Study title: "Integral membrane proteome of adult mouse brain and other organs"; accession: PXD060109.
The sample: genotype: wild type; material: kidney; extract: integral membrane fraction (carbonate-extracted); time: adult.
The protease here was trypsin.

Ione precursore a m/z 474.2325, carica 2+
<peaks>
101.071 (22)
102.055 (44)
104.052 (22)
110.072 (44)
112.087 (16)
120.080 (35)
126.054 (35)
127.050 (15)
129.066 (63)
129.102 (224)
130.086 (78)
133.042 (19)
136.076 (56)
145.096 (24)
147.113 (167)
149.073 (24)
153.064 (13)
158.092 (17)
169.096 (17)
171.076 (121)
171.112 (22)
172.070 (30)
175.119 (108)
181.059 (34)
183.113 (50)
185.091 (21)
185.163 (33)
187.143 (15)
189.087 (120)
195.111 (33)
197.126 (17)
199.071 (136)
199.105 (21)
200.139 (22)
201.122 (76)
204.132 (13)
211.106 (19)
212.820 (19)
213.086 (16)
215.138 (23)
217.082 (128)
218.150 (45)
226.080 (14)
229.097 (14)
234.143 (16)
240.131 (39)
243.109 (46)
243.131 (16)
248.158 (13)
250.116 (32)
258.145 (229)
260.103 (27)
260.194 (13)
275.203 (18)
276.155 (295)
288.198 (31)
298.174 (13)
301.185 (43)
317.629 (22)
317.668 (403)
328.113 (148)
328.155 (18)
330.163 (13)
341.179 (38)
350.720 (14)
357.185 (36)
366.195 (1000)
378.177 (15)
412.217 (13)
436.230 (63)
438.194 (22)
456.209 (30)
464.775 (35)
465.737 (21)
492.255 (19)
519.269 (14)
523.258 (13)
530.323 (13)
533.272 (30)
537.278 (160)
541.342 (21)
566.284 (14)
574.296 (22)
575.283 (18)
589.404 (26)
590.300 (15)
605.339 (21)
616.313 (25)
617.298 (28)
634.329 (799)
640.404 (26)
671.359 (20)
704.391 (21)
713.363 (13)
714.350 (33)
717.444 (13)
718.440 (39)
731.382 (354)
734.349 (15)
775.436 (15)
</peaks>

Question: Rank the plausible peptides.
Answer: TDPPTFNR, very high, 99%

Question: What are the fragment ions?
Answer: 112.087 immonium R-17 | 120.080 immonium F | 158.092 y1-17 | 175.119 y1 | 185.091 int DP-28 | 189.087 a2 | 195.111 int PP | 199.071 b2-18 | 213.086 int DP | 217.082 b2 | 317.668 y5^2 | 366.195 y6^2 | 436.230 y3 | 519.269 y4-18 | 537.278 y4 | 616.313 y5-18 | 617.298 y5-17 | 634.329 y5 | 714.350 y6-17 | 731.382 y6

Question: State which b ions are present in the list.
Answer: b2.